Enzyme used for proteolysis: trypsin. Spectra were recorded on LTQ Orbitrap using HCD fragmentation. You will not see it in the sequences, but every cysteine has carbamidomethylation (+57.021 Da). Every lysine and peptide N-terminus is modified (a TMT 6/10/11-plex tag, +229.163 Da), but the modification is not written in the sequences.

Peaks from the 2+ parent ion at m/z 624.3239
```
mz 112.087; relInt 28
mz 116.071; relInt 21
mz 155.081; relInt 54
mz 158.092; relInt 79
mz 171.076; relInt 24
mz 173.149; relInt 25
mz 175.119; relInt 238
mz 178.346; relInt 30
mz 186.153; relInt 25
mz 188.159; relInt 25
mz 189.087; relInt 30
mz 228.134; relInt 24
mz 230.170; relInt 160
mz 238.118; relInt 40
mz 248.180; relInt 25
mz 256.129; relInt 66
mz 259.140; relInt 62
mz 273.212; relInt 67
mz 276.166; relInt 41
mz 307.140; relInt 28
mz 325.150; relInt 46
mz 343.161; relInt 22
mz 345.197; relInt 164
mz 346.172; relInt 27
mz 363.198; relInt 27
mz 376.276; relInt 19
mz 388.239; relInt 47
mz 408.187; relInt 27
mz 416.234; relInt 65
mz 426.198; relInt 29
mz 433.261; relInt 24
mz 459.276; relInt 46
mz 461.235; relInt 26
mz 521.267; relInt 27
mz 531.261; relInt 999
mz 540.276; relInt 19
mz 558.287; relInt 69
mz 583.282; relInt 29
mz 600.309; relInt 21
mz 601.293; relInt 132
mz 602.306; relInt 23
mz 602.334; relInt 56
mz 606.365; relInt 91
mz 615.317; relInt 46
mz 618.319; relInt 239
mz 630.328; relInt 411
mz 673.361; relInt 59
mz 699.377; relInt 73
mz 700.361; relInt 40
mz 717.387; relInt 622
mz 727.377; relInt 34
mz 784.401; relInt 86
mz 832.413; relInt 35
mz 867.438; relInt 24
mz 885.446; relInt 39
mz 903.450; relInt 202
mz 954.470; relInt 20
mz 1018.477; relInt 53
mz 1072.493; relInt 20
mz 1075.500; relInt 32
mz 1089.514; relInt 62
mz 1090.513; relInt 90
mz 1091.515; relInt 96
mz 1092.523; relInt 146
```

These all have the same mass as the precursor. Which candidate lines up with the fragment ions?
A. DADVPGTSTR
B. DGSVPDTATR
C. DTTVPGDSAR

A, sequence DADVPGTSTR. Number of matched b and y ions: 15 for A, 4 for B and 3 for C.

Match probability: 99%
Annotation: 175.12: y1 | 276.17: y2 | 363.20: y3 | 521.27: y5 | 618.32: y6 | 717.39: y7 | 832.41: y8 | 903.45: y9 | 345.20: b1 | 416.23: b2 | 531.26: b3 | 630.33: b4 | 727.38: b5 | 784.40: b6 | 885.45: b7 | 158.09: y1-17 | 259.14: y2-17 | 346.17: y3-17 | 600.31: y6-18 | 601.29: y6-17 | 699.38: y7-18 | 700.36: y7-17 | 867.44: b7-18 | 954.47: b8-18 | 388.24: a2 | 602.33: a4 | 615.32: precursor-18^2 | 155.08: internal PG | 171.08: internal TS-18 | 189.09: internal TS | 238.12: internal PGT-18 | 256.13: internal PGT | 343.16: internal PGTS | 112.09: imm(R-17) | 230.17: cleaved tag